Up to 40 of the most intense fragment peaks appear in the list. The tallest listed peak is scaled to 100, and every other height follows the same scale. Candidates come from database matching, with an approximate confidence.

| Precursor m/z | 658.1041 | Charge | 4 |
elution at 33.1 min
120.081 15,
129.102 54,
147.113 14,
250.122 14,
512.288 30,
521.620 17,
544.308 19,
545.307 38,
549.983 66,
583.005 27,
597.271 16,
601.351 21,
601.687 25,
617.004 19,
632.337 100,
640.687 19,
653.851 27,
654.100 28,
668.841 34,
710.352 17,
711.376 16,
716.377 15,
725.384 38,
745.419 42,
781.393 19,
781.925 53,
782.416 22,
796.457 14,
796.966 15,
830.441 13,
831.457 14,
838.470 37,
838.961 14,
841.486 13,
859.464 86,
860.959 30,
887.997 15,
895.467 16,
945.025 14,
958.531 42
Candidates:
1. IRTQISAAHTREQLDKAIEAFCK, 90%
Mods: none; Calculated monoisotopic mass: 2628.3806 Da; Share of listed intensity explained: 25%; Cleavages seen: 7 of 22; From protein: 2-amino-3-ketobutyrate coenzyme A ligase (kbl, B2ULD3); Protein's organism: Akkermansia muciniphila; Measured neutral mass: 2628.387 Da; Order taken from the database: I1-A8, H9-D15, E19-F21
Peak identities: y1-H2O+ 129.102, b15++ 860.959, precursor-NH3++++ M+1 654.100, precursor-NH3++++ 653.851, y7+ 781.393, b17+++ 640.687, b16+++ 617.004, y6+ 710.352, y5+ 597.271, Imm-F 120.081, y1+ 147.113, y2+ 250.122, b8+ 841.486

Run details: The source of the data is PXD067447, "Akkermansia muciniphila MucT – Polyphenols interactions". Sample: Akkermansia muciniphila ATCC BAA-835. The sample: strain: MucT (ATCC BAA-835); material: cells; medium: basal medium; treatment: vehicle control; time: 12 h. Cleaved with trypsin. Spectra were acquired by HCD fragmentation; the instrument was Orbitrap Exploris 480.